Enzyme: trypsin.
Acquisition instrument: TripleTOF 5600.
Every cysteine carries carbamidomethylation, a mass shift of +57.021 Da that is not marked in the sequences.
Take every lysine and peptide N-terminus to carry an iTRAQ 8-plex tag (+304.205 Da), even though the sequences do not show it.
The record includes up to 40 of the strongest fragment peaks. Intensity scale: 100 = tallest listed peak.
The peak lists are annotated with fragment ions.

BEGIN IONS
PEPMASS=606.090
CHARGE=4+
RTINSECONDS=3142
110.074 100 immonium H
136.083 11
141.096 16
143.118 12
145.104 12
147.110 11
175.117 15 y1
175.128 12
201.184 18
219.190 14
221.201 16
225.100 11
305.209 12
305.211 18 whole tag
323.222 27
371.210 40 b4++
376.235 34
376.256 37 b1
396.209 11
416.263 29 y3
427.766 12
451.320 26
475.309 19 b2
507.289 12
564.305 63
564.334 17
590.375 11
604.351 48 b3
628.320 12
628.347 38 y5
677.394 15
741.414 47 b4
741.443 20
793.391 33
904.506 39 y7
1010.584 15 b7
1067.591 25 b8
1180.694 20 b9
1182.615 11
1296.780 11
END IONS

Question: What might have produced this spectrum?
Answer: AVEHLVGGLLSHYLPDLQR [fairly confident, 90%]; or AVEHLVGGLLSHLYPDLQR [doubtful, 10%]

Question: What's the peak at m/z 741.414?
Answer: The annotation at m/z 741.414 is b4, which stands for the first 4 residues (AVEH), charge 1+.

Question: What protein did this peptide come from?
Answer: Biogenesis of lysosome-related organelles complex 1 subunit 6 (Bloc1s6, Q9R0C0), residues 48 to 66.

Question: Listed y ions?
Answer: y1, y3, y5 and y7.